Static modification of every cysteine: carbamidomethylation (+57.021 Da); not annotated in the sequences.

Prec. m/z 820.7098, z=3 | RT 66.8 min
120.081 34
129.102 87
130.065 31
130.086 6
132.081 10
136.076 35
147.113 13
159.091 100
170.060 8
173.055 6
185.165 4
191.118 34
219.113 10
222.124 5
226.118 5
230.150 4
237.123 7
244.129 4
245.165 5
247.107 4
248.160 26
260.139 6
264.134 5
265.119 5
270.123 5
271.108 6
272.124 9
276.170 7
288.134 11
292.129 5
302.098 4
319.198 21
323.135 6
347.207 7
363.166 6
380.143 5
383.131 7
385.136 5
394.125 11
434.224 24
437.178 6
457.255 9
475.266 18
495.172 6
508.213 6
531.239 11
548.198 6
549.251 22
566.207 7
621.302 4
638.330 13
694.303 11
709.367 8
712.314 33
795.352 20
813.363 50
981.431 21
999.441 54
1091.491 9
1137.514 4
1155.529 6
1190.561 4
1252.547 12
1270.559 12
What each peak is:
120.081 → immonium F
129.102 → y1-H2O
130.086 → y1-NH3
136.076 → immonium Y
147.113 → y1
159.091 → immonium W
173.055 → internal DG
191.118 → a2
219.113 → b2
230.150 → y2-H2O
237.123 → internal TY-CO
247.107 → internal TY-H2O
248.160 → y2
260.139 → internal WT-CO
264.134 → internal QY-CO
265.119 → internal TY
270.123 → internal WT-H2O
272.124 → internal GVD
276.170 → internal FK
288.134 → internal WT
292.129 → internal QY
302.098 → internal DDA
319.198 → y3
347.207 → b3
363.166 → internal QYA
380.143 → internal TYD
383.131 → internal ND(-18.01)NG
394.125 → internal YDD
434.224 → y4
457.255 → b4-H2O
475.266 → b4
495.172 → internal TYDD
531.239 → y5-H2O
549.251 → y5
621.302 → b5-NH3
638.330 → b5
694.303 → y6-H2O
709.367 → b6
712.314 → y6
795.352 → y7-H2O
813.363 → y7
981.431 → y8-H2O
999.441 → y8
1091.491 → b10
1137.514 → y10-H2O
1155.529 → y10
1190.561 → b11
1252.547 → y11-H2O
1270.559 → y11
Sequence: AFKQYAND(-18.01)NGVDGVWTYDDATK (confidence 85%)
Mods: dehydration on D8
Monoisotopic mass: 2459.1030 Da
Mass error: +1.9 ppm
Explained intensity: 88%
Bond coverage: 16 of 21
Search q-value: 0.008
Protein match: Immunoglobulin G-binding protein G (spg, P06654)
Position in protein: 325-346
Organism: Streptococcus sp.
Precursor neutral mass: 2459.108 Da
Order taken from the database: A1-F2, N7-G10, G13-V14

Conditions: In terms of species, the sample is from Homo sapiens. Conditions of this sample: strain: HEC-1-B; material: cells; treatment: anti-HA immunoprecipitation. Digestion of the proteins employed trypsin. The measurements used LTQ Orbitrap Elite as the mass spectrometer and HCD for fragmentation.